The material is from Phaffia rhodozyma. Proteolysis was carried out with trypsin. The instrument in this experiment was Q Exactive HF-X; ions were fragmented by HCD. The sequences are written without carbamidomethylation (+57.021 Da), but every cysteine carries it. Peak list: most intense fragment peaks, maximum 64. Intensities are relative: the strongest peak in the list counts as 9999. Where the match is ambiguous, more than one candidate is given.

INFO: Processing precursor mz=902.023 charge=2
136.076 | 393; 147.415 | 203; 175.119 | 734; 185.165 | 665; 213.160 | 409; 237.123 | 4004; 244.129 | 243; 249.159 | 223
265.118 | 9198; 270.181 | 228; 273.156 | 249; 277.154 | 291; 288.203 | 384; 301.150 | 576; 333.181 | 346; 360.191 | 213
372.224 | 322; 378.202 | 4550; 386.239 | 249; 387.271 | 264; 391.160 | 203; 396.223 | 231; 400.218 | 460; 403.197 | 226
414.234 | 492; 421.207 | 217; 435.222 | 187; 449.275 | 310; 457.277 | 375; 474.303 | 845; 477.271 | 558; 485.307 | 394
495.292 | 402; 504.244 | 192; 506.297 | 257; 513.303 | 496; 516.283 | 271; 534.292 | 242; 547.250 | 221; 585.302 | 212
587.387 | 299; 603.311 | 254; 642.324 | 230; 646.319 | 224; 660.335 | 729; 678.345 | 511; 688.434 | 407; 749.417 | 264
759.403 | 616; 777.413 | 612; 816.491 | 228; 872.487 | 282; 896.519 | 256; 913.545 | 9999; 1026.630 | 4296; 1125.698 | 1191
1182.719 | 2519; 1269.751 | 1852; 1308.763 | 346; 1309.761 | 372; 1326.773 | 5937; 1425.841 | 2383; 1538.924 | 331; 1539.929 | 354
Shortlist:
#1 TYIVGSGVLPQTLSVIR 99%
Elemental formula: C82H139N21O24 | Calculated mass: 1802.0302 Da | Matched intensity: 91% | Backbone bonds with an ion: 15 of 16 | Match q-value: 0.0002 | Taxon: Phaffia rhodozyma | Observed mass: 1802.031 Da
What each peak is:
y1	175.119
y2	288.203
y3	387.271
y4	474.303
y5	587.387
y6	688.434
y7	816.491
y8	913.545
y8^2+	457.277
y9	1026.630
y10	1125.698
y11	1182.719
y12	1269.751
y13	1326.773
y14	1425.841
y15	1538.924
b2	265.118
b3	378.202
b4	477.271
b5	534.292
b7	678.345
b8	777.413
y8-17	896.519
y13-18	1308.763
b3-18	360.191
b5-18	516.283
b6-18	603.311
b7-18	660.335
b8-18	759.403
b9-18	872.487
a2	237.123
a4	449.275
a5	506.297
a8	749.417
internal IV-28	185.165
internal IV	213.160
internal VGS	244.129
internal YI-28	249.159
internal IVG	270.181
internal YI	277.154
internal VGSG	301.150
imm(Y)	136.076
y13-18 isotope	1309.761
y15 isotope	1539.929